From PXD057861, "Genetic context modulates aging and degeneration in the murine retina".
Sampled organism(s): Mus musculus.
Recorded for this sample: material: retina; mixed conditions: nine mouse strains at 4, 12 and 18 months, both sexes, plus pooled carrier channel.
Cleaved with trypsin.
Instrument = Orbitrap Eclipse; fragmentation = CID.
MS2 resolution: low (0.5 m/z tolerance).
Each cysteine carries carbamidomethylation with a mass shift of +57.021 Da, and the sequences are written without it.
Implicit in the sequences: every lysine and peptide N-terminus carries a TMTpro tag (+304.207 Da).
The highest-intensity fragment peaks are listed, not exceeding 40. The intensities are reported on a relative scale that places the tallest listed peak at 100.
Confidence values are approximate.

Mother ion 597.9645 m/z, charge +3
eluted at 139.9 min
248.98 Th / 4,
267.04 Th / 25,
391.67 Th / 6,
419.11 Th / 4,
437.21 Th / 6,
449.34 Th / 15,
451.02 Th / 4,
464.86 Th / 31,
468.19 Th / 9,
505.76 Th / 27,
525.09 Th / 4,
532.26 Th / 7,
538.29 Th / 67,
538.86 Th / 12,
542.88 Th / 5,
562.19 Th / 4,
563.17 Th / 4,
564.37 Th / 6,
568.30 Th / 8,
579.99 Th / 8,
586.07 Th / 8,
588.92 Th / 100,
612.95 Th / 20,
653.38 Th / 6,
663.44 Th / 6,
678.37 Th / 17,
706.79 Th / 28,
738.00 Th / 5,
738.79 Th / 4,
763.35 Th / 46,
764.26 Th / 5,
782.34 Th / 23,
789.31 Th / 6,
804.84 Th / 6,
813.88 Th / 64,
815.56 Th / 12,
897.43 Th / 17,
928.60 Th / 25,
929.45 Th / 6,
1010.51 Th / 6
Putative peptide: YGQEDIDVMGLTF
How sure: 0.90
Mods: only the fixed ones; Calculated monoisotopic mass: 1790.8721 Da; Precursor mass error: -0.3 ppm; Explained intensity: 49%; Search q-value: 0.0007; Taxon: Mus musculus; Precursor neutral mass: 1790.872 Da; Cleavage: one end was not made by the enzyme; Residues whose order the peaks leave open: G2-Q3, E4-D5
Matched peaks:
  267.04 y2
  437.21 y4
  568.30 y5
  468.19 b1
  653.38 b3
  897.43 b5
  449.34 b5^2+
  505.76 b6^2+
  563.17 b7^2+
  612.95 b8^2+
  678.37 b9^2+
  706.79 b10^2+
  763.35 b11^2+
  813.88 b12^2+
  419.11 y4-H2O
  804.84 b12-H2O^2+
  782.34 y7 or b4